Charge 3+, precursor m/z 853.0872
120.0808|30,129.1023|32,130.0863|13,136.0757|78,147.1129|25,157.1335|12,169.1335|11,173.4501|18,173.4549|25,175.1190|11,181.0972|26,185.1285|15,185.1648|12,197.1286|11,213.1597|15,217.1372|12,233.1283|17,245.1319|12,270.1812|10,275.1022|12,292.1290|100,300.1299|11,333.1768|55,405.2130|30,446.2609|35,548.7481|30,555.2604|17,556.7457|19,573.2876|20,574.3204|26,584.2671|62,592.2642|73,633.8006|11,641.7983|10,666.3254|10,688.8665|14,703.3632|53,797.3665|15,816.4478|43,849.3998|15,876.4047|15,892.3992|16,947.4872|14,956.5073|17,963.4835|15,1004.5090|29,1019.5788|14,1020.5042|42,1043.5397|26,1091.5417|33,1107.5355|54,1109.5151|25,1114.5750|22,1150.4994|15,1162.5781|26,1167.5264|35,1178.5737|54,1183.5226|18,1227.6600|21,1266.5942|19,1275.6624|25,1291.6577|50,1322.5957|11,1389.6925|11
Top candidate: YQLFNMANNAVLASGM[Oxidation]IEQIGEK (99%)
Modifications: oxidation on M16 | Precursor error: +1.8 ppm | Matched intensity: 60% | Cleavages seen: 16 of 22 | From protein: Acetate kinase (ackA, A0AA86ALM5) | Location: 15-37 | Measured neutral mass: 2556.240 Da | Stretches of unproven order: Y1-Q2, F4-N5, A7-A10, G21-E22
Peaks accounted for:
147.1129: y1
333.1768: y3
446.2609: y4
574.3204: y5
703.3632: y6
816.4478: y7
963.4835: y8
1020.5042: y9
1107.5355: y10
1178.5737: y11
1291.6577: y12
292.1290: b2
405.2130: b3
666.3254: b5
797.3665: b6
1167.5264: b10
1266.5942: b11
129.1023: y1-H2O
130.0863: y1-NH3
956.5073: y9-CH4SO
1043.5397: y10-CH4SO
1114.5750: y11-CH4SO
1227.6600: y12-CH4SO
275.1022: b2-NH3
1150.4994: b10-NH3
157.1335: internal LA-CO
185.1285: internal LA
185.1648: internal VL-CO
213.1597: internal VL
300.1299: internal ANN
120.0808: imm F
136.0757: imm Y

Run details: Species in the dataset: Sulfurospirillum multivorans and Sulfurospirillum cavolei NBRC 109482. The protease here was trypsin. Instrument: Orbitrap Fusion (fragmentation by HCD).